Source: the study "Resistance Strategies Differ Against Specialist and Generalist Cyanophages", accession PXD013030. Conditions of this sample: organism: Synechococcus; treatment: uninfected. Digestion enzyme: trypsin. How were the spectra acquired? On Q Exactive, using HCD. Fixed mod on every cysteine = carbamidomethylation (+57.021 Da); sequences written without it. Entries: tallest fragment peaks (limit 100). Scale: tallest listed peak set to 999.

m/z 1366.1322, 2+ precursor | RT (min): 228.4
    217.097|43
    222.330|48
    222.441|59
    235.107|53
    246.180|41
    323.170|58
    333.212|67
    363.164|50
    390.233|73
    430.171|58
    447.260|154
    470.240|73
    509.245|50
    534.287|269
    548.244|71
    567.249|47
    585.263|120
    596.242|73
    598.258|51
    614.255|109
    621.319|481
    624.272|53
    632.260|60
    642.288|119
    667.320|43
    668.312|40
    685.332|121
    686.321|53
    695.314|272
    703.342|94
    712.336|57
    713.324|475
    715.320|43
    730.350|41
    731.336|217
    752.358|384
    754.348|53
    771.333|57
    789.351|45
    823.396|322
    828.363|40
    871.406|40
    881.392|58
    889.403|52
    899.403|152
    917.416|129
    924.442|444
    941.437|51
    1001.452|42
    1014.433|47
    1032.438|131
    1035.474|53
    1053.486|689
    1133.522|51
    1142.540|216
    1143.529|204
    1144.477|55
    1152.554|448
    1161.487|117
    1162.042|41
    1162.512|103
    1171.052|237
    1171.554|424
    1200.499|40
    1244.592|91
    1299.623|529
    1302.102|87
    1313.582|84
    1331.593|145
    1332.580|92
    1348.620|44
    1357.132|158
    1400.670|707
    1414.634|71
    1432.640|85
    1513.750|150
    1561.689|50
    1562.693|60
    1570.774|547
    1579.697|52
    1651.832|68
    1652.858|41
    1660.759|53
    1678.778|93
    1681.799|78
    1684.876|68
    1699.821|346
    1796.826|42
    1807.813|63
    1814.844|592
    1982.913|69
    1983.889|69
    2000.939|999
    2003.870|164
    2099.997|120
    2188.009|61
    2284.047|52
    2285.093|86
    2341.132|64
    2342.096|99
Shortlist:
- AGN[Deamidated]FGPSVWDEGLTFVETAMSSGGSVK 0.95
Formula: C120H179N29O42S | Calculated monoisotopic mass: 2730.2483 Da | Explained intensity: 79% | Backbone bonds with an ion: 23 of 26 | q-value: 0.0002 | Order not shown by the fragments: A1-G2, P6-S7, V26-K27
Peak labels:
- y(2)+, 246.180
- y(3)+, 333.212
- y(4)+, 390.233
- b(5)-H2O+, 430.171
- y(5)+, 447.260
- PSVW internal, 470.240
- y(6)+, 534.287
- PSVWD internal, 585.263
- b(7)-H2O+, 614.255
- y(7)+, 621.319
- b(7)+, 632.260
- a(8)+, 703.342
- b(8)-H2O+, 713.324
- b(8)+, 731.336
- y(8)+, 752.358
- y(9)+, 823.396
- b(9)-H2O+, 899.403
- b(9)+, 917.416
- y(10)+, 924.442
- b(10)-H2O+, 1014.433
- b(10)+, 1032.438
- y(11)-H2O+, 1035.474
- y(11)+, 1053.486
- y(22)-H2O++, 1133.522
- y(22)++, 1142.540
- y(12)+, 1152.554
- b(11)+, 1161.487
- y(23)-H2O++, 1162.042
- y(23)++, 1171.052
- y(23)++ isotope, 1171.554
- b(12)-H2O+, 1200.499
- y(24)++, 1244.592
- y(13)+, 1299.623
- y(25)++, 1302.102
- b(13)-H2O+, 1313.582
- b(13)+, 1331.593
- precursor-H2O++, 1357.132
- y(14)+, 1400.670
- b(14)-H2O+, 1414.634
- b(14)+, 1432.640
- y(15)+, 1513.750
- b(15)-H2O+, 1561.689
- b(15)-NH3+, 1562.693
- y(16)+, 1570.774
- b(15)+, 1579.697
- b(16)-H2O+, 1660.759
- b(16)+, 1678.778
- y(17)-H2O+, 1681.799
- y(17)+, 1699.821
- y(18)-H2O+, 1796.826
- b(17)+, 1807.813
- y(18)+, 1814.844
- y(19)-H2O+, 1982.913
- y(19)-NH3+, 1983.889
- y(19)+, 2000.939
- y(20)+, 2099.997
- y(22)+, 2284.047